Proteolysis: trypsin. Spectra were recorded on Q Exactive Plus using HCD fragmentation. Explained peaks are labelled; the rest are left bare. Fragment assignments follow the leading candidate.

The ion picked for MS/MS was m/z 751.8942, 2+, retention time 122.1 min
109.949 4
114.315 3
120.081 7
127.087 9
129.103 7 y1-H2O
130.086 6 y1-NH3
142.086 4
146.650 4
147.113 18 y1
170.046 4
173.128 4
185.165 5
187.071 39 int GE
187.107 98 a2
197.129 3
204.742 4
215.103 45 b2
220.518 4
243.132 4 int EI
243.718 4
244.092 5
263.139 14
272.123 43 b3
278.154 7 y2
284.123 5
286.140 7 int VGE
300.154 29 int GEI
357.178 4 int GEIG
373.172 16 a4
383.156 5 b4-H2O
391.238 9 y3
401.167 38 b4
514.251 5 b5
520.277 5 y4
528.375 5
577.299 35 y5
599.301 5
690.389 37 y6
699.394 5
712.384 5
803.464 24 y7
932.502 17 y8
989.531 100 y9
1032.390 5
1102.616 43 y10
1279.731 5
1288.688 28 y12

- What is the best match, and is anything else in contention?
  DVGEIGEILGELMK
Probability: 0.99
Close rivals: none

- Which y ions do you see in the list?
  y1, y2, y3, y4, y5, y6, y7, y8, y9, y10 and y12.

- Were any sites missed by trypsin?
  None present.

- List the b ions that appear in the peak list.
  b2, b3, b4 and b5.